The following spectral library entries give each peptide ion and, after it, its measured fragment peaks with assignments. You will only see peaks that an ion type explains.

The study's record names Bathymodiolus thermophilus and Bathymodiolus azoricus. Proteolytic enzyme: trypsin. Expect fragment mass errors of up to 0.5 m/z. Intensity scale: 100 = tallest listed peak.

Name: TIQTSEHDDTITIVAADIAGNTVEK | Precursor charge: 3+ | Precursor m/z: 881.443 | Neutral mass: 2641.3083
#m/z интенсивность отнесение
375.3 33 y3
590.4 16 y5
629.4 20 y6-H2O
647.4 100 y6
648.4 26 y6 isotope
663.0 14 b12-H2O 2+
718.4 33 y7
768.9 9 b14-H2O 2+
778.2 33 b14 2+
813.6 31 b15 2+ or y8-H2O
831.5 15 y8
840.2 10 b16-H2O 2+
849.1 23 b16 2+
906.7 50 b17 2+
946.4 18 y9
947.5 11 y9 isotope
963.2 35 b18 2+
989.7 68 b19-H2O 2+
998.8 87 b19 2+
1017.7 20 y10
1018.6 14 y10 isotope
1027.3 19 b20 2+
1084.3 19 b21 2+
1088.6 11 y11
1134.3 40 b22 2+
1184.4 16 b23 2+
1239.9 10 b24-H2O 2+
1241.7 8 b11
1248.8 35 b24 2+
//
Match confidence: 99%